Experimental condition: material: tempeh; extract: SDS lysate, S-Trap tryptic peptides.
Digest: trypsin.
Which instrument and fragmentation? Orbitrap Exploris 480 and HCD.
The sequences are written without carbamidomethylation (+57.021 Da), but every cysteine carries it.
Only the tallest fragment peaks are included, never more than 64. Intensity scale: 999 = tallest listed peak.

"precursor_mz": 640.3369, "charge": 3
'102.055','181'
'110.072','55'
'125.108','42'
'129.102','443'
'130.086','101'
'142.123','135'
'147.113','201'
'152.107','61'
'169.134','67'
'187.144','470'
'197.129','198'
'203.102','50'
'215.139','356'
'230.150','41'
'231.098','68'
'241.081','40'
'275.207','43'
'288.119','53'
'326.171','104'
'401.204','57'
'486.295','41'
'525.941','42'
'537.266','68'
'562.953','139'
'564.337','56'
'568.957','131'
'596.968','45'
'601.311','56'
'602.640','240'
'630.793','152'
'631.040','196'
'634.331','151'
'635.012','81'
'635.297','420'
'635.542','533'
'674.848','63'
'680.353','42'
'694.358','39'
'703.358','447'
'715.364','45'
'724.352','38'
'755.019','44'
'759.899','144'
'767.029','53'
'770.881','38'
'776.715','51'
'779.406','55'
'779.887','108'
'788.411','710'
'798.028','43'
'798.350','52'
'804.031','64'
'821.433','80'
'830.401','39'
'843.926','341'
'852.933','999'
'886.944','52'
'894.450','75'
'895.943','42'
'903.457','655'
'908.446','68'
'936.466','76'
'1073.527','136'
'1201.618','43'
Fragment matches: y1 (147.113), y2 (275.207), y5 (564.337), y7 (821.433), y8 (936.466), y9 (1073.527), y9(2+) (537.266), y10 (1201.618), y10(2+) (601.311), y11(2+) (674.848), y12(2+) (703.358), y13(2+) (759.899), y14(2+) (788.411), y14(3+) (525.941), y15(2+) (852.933), y15(3+) (568.957), y16(2+) (903.457), y16(3+) (602.640), b2 (215.139), b4 (401.204), b16(2+) (886.944), y1-H2O (129.102), y1-NH3 (130.086), y4-H2O(2+) (230.150), y12-H2O(2+) (694.358), y14-H2O(2+) (779.406), y15-H2O(2+) (843.926), y16-H2O(2+) (894.450), b2-H2O (197.129), b3-H2O (326.171), a2 (187.144), parent-H2O(3+) (634.331), int(TT) (203.102), int(TE) (231.098), int(TEG) (288.119), Imm-E (102.055), Imm-H (110.072)
Sequence: LTEGLGFKHDQESTTKK (almost certain)
Mods: none | Elemental formula: C83H135N23O29 | Precursor neutral mass: 1917.989 Da | Order taken from the database: Q11-E12, S13-T15